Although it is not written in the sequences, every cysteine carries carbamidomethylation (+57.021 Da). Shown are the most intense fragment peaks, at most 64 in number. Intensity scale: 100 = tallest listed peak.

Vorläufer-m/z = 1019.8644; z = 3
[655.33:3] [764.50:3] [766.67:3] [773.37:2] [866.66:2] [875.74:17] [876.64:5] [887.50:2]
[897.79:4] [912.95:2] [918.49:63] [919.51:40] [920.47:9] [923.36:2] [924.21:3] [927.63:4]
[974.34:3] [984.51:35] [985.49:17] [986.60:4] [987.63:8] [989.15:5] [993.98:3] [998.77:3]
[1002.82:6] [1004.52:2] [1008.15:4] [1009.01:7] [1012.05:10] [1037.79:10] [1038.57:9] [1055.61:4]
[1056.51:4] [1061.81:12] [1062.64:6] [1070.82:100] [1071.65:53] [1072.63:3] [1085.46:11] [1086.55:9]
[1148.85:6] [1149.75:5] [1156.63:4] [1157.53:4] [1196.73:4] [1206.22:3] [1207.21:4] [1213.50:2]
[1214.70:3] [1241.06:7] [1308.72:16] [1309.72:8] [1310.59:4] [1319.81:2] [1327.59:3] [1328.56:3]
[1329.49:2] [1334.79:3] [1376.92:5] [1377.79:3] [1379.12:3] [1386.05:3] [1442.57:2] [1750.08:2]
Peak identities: y19^2+ at 1070.82; b8 at 918.49; b8 iso1 at 919.51; y9 at 984.51; y9 iso1 at 985.49; y15^2+ at 875.74; b12 at 1308.72; y19-18^2+ at 1061.81; y10 at 1085.46; b18^2+ at 1037.79; y10 iso1 at 1086.55; b12 iso1 at 1309.72; y20^2+ at 1148.85; b22^2+ at 1207.21; y6 at 773.37; y8 at 887.50
Possible sequences:
1. NYQTAALRPPPVPYIYQTPGGQEIDLR	99%
PTMs: none | Elemental formula: C139H213N37O41 | Monoisotopic mass: 3056.5720 Da | Bonds covered: 8 of 26 | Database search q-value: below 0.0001 | Order taken from the database: N1-L7, P9-V12, P13-Q17, E23-R27

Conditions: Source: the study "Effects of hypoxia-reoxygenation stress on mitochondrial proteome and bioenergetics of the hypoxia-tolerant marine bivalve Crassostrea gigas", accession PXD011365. The biological material was derived from Magallana gigas. Experimental condition: material: gill mitochondria; extract: phosphoprotein-enriched mitochondrial proteins. The digest was prepared with trypsin. Fragment masses are of low resolution, good to about 0.5 m/z.